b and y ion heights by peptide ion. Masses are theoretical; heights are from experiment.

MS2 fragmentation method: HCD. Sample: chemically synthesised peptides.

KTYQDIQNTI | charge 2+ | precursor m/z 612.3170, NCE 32
m/z:749.3828 I:999 ion:b6
m/z:636.2988 I:949 ion:b5
m/z:877.4414 I:789 ion:b7
m/z:233.1496 I:689 ion:y2
m/z:991.4843 I:539 ion:b8
m/z:132.1019 I:340 ion:y1
m/z:546.7697 I:170 ion:b9²⁺
m/z:521.2719 I:160 ion:b4
m/z:230.1499 I:120 ion:b2
m/z:375.1951 I:100 ion:b6²⁺
m/z:393.2133 I:100 ion:b3
m/z:439.2243 I:100 ion:b7²⁺
m/z:1092.5320 I:100 ion:b9
m/z:347.1925 I:90 ion:y3
m/z:318.6530 I:80 ion:b5²⁺
m/z:496.2458 I:70 ion:b8²⁺
m/z:475.2511 I:40 ion:y4

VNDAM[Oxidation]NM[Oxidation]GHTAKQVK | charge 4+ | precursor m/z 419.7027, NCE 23
m/z:526.2451 I:999 ion:y14³⁺
m/z:488.2307 I:719 ion:y13³⁺
m/z:565.2928 I:340 ion:y10²⁺
m/z:434.7536 I:260 ion:y8²⁺
m/z:638.8105 I:240 ion:y11²⁺
m/z:674.3290 I:240 ion:y12²⁺
m/z:449.8884 I:180 ion:y12³⁺
m/z:214.1186 I:170 ion:b2
m/z:508.2713 I:110 ion:y9²⁺
m/z:400.1827 I:100 ion:b4
m/z:731.8425 I:80 ion:y13²⁺
m/z:426.2094 I:70 ion:y11³⁺
m/z:329.1456 I:60 ion:b3
m/z:377.1976 I:40 ion:y10³⁺
m/z:661.2610 I:40 ion:b6
m/z:547.2181 I:30 ion:b5
m/z:337.7134 I:20 ion:y6²⁺
m/z:147.1128 I:10 ion:y1
m/z:406.2429 I:10 ion:y7²⁺
m/z:573.3719 I:10 ion:y5

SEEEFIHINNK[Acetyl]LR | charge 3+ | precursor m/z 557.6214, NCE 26
m/z:727.8912 I:999 ion:y11²⁺
m/z:217.0819 I:240 ion:b2
m/z:663.3699 I:240 ion:y10²⁺
m/z:468.7723 I:160 ion:y7²⁺
m/z:598.8486 I:160 ion:y9²⁺
m/z:936.5374 I:100 ion:y7
m/z:525.3143 I:90 ion:y8²⁺
m/z:686.3944 I:90 ion:y5
m/z:799.4785 I:90 ion:y6
m/z:792.4125 I:60 ion:y12²⁺
m/z:346.1245 I:30 ion:b3
m/z:175.1190 I:20 ion:y1
m/z:288.2030 I:20 ion:y2
m/z:572.3515 I:20 ion:y4

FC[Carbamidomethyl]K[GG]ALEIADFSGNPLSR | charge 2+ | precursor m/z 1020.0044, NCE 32
m/z:1063.5167 I:999 ion:y10
m/z:1305.6433 I:809 ion:y12
m/z:1176.6007 I:689 ion:y11
m/z:1418.7274 I:679 ion:y13
m/z:1489.7645 I:589 ion:y14
m/z:877.4526 I:579 ion:y8
m/z:992.4796 I:390 ion:y9
m/z:472.2878 I:280 ion:y4
m/z:730.3842 I:250 ion:y7
m/z:550.2442 I:230 ion:b3
m/z:621.2814 I:200 ion:b4
m/z:643.3522 I:170 ion:y6
m/z:734.3654 I:160 ion:b5
m/z:863.4080 I:140 ion:b6
m/z:175.1190 I:120 ion:y1
m/z:976.4921 I:110 ion:b7
m/z:308.1064 I:90 ion:b2
m/z:262.1510 I:80 ion:y2
m/z:1731.9025 I:70 ion:y15
m/z:866.4548 I:50 ion:y15²⁺
m/z:586.3307 I:40 ion:y5
m/z:1047.5292 I:40 ion:b8

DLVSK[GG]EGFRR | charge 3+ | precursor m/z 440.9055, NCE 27
m/z:546.7991 I:999 ion:y8²⁺
m/z:497.2649 I:559 ion:y7²⁺
m/z:229.1183 I:130 ion:b2
m/z:453.7488 I:30 ion:y6²⁺
m/z:603.3411 I:20 ion:y9²⁺
m/z:175.1190 I:10 ion:y1
m/z:328.1867 I:10 ion:b3
m/z:535.3099 I:10 ion:y4

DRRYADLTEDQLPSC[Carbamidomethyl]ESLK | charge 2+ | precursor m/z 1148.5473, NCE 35
m/z:820.3869 I:999 ion:y7
m/z:1091.0338 I:690 ion:y18²⁺
m/z:1061.5295 I:509 ion:y9
m/z:777.3638 I:454 ion:b6
m/z:1235.5651 I:272 ion:b10
m/z:662.3369 I:218 ion:b5
m/z:975.4365 I:200 ion:b16²⁺
m/z:347.2289 I:164 ion:y3
m/z:1120.5382 I:164 ion:b9
m/z:933.4710 I:145 ion:y8
m/z:618.2862 I:127 ion:b10²⁺
m/z:1075.4946 I:127 ion:b18²⁺
m/z:1018.9525 I:109 ion:b17²⁺
m/z:147.1128 I:91 ion:y1
m/z:476.2715 I:91 ion:y4
m/z:636.3021 I:91 ion:y5
m/z:1176.5565 I:91 ion:y10
m/z:428.2365 I:73 ion:b3
m/z:1519.7308 I:73 ion:y13
m/z:260.1969 I:54 ion:y2
m/z:272.1353 I:54 ion:b2
m/z:723.3342 I:54 ion:y6
m/z:738.8575 I:54 ion:b12²⁺

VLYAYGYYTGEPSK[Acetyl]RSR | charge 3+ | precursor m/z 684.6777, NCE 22
m/z:920.4366 I:999 ion:y15²⁺
m/z:803.3864 I:370 ion:y13²⁺
m/z:838.9050 I:310 ion:y14²⁺
m/z:721.8548 I:270 ion:y12²⁺
m/z:213.1598 I:150 ion:b2
m/z:976.9787 I:80 ion:y16²⁺
m/z:376.2231 I:60 ion:b3
m/z:447.2602 I:50 ion:b4
m/z:693.3441 I:40 ion:y11²⁺
m/z:610.3235 I:30 ion:b5
m/z:611.8124 I:30 ion:y10²⁺

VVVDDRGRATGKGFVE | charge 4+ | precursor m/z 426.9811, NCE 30
m/z:502.9268 I:999 ion:y14³⁺
m/z:535.9496 I:969 ion:y15³⁺
m/z:431.5617 I:460 ion:y12³⁺
m/z:148.0604 I:420 ion:y1
m/z:199.1441 I:200 ion:b2
m/z:247.1288 I:150 ion:y2
m/z:486.9319 I:80 ion:b14³⁺
m/z:729.8942 I:80 ion:b14²⁺
m/z:393.2194 I:70 ion:y11³⁺
m/z:469.9040 I:50 ion:y13³⁺
m/z:589.3254 I:40 ion:y11²⁺
m/z:627.8493 I:30 ion:b12²⁺
m/z:656.3600 I:30 ion:b13²⁺
m/z:704.3524 I:30 ion:y13²⁺
m/z:535.2911 I:20 ion:b10²⁺
m/z:579.3137 I:20 ion:y5
m/z:646.8389 I:20 ion:y12²⁺
m/z:413.2395 I:10 ion:b4
m/z:753.8866 I:10 ion:y14²⁺

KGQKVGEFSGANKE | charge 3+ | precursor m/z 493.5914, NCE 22
m/z:675.8361 I:999 ion:y13²⁺
m/z:148.0604 I:555 ion:y1
m/z:518.2569 I:555 ion:y5
m/z:666.3569 I:555 ion:b13²⁺
m/z:602.3094 I:444 ion:b12²⁺
m/z:605.2889 I:444 ion:y6
m/z:481.2587 I:333 ion:b9²⁺
m/z:437.7427 I:222 ion:b8²⁺
m/z:545.2880 I:222 ion:b11²⁺
m/z:364.2085 I:111 ion:b7²⁺
m/z:376.6823 I:111 ion:y7²⁺
m/z:519.2485 I:111 ion:y10²⁺
m/z:752.3574 I:111 ion:y7

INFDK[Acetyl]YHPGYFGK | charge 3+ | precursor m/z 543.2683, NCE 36
m/z:668.3402 I:999 ion:y6
m/z:204.1343 I:280 ion:y2
m/z:351.2027 I:250 ion:y3
m/z:805.3992 I:200 ion:y7
m/z:228.1343 I:180 ion:b2
m/z:968.4625 I:170 ion:y8
m/z:569.7877 I:160 ion:y9²⁺
m/z:147.1128 I:150 ion:y1
m/z:571.2875 I:150 ion:y5
m/z:627.3011 I:150 ion:y10²⁺
m/z:700.8353 I:120 ion:y11²⁺
m/z:1253.5950 I:120 ion:y10
m/z:1138.5680 I:70 ion:y9
m/z:514.2660 I:60 ion:y4
m/z:334.6738 I:40 ion:y6²⁺
m/z:403.2032 I:30 ion:y7²⁺
m/z:757.8568 I:30 ion:y12²⁺